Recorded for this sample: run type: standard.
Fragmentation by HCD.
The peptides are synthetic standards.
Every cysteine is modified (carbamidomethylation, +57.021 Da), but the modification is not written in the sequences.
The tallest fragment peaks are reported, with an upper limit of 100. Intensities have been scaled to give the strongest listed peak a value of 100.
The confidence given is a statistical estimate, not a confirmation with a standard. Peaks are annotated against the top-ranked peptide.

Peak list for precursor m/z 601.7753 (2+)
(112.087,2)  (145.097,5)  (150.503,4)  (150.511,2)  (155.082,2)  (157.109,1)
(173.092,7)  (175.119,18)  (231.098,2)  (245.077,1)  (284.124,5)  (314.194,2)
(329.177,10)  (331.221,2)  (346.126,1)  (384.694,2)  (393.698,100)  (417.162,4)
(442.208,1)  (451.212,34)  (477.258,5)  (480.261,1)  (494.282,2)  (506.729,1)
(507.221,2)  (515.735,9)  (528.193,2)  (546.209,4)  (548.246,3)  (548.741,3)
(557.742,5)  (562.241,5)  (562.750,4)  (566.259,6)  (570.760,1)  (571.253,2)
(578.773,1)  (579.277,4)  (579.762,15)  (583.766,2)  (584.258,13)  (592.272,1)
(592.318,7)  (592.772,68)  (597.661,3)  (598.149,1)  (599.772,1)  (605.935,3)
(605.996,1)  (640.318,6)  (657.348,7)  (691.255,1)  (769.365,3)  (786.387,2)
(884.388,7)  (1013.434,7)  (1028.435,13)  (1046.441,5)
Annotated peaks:
| m/z | ion |
|---|---|
| 175.12 | y1 |
| 331.22 | y2 |
| 494.28 | y3 |
| 657.35 | y4 |
| 329.18 | y4++ |
| 786.39 | y5 |
| 393.70 | y5++ |
| 451.21 | y6++ |
| 515.74 | y7++ |
| 566.26 | y8++ |
| 173.09 | b2 |
| 417.16 | b4 |
| 546.21 | b5 |
| 1028.44 | b8 |
| 157.11 | y1-H2O |
| 314.19 | y2-NH3 |
| 477.26 | y3-NH3 |
| 640.32 | y4-NH3 |
| 769.37 | y5-NH3 |
| 384.69 | y5-H2O++ |
| 884.39 | y6-NH3 |
| 442.21 | y6-H2O++ |
| 1013.43 | y7-NH3 |
| 506.73 | y7-H2O++ |
| 507.22 | y7-NH3++ |
| 557.74 | y8-NH3++ |
| 155.08 | b2-H2O |
| 284.12 | b3-H2O |
| 528.19 | b5-H2O |
| 691.26 | b6-H2O |
| 145.10 | a2 |
| 592.77 | precursor-H2O++ |
| 231.10 | int TE |
| 245.08 | int ED |
| 346.13 | int TED |
| 112.09 | imm. R-NH3 |
Top hit: ATEDEYYRR (near certain, 99%)
PTMs: none
Formula: C51H75N15O19
Calculated mass: 1201.5364 Da
Precursor error: -0.3 ppm